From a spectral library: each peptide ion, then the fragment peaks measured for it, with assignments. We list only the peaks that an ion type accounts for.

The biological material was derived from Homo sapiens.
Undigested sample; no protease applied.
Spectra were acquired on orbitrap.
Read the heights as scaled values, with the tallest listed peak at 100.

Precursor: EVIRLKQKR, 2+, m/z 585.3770
158.092 1 y1-NH3+
175.119 13 y1+
201.123 7 a2+
229.118 3 b2+
431.272 1 y3+
498.299 2 b4+
559.366 2 y4+
576.372 6 parent-H2O++
655.425 1 y5-NH3+
672.452 6 y5+
739.482 3 b6+
811.527 6 y6-NH3+
839.545 1 a7+
867.539 3 b7+
924.610 9 y7-NH3+
941.635 1 y7+
995.635 12 b8+
1023.678 3 y8-NH3+
1040.705 6 y8+
1169.746 100 parent+
How sure: 99%

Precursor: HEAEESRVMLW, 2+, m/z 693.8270
110.071 100 imm. H
159.092 9 imm. W
205.097 5 y1+
231.098 2 internal EE-CO
239.114 26 a2+
241.083 2 internal EE-H2O
249.098 11 b2-H2O+
259.093 1 internal EE
267.109 25 b2+
318.181 2 y2+
320.135 8 b3-H2O+
338.146 3 b3+
420.186 4 b7++
467.188 2 b4+
469.720 2 b8++
582.778 1 b10-H2O++
591.783 1 b10++
704.390 2 y5+
791.424 14 y6+
822.339 3 b7-NH3+
839.365 2 b7+
920.465 12 y7+
921.405 1 b8-NH3+
1031.497 1 y8-H2O+
1041.478 3 a9+
1049.508 12 y8+
1052.442 1 b9-NH3+
1069.468 7 b9+
1120.545 73 y9+
1154.562 3 a10+
1182.553 1 b10+
1231.576 11 y10-H2O+
1249.588 55 y10+
1386.640 6 parent+
How sure: 99%

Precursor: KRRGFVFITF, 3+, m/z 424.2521
120.081 71 imm. F
166.086 34 y1+
249.124 2 y2-H2O+
267.134 8 y2+
617.399 5 a5+
645.394 4 b5+
716.467 31 a6+
727.436 7 b6-NH3+
744.463 16 b6+
863.537 100 a7+
874.504 13 b7-NH3+
891.532 59 b7+
976.619 53 a8+
1004.615 13 b8+
1077.666 8 a9+
1087.651 16 b9-H2O+
1105.661 2 b9+
How sure: 99%

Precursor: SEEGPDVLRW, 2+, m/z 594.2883
112.087 9 imm. R-NH3
159.092 15 imm. W
189.087 100 a2+
205.097 9 y1+
217.082 61 b2+
270.109 7 internal GPD
361.198 15 y2+
369.176 9 internal GPDV
393.218 11 y6++
474.281 24 y3+
573.350 56 y4+
688.378 23 y5+
785.428 53 y6+
842.451 69 y7+
953.486 16 y8-H2O+
971.493 70 y8+
How sure: 99%

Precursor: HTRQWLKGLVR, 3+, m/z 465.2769
110.071 100 imm. H
112.087 4 imm. R-NH3
175.119 24 y1+
239.114 3 b2+
257.161 4 y2-NH3+
278.184 4 y5-NH3++
387.271 3 y3+
395.214 2 b3+
411.721 3 b6++
444.293 43 y4+
504.280 5 b8++
506.246 3 b4-NH3+
523.275 4 b4+
572.388 41 y5+
578.361 4 y9++
681.358 43 a5+
685.471 8 y6+
709.352 17 b5+
794.442 7 a6+
822.435 4 b6+
999.613 3 y8+
1239.732 15 y10-NH3+
1256.756 54 y10+
How sure: 99%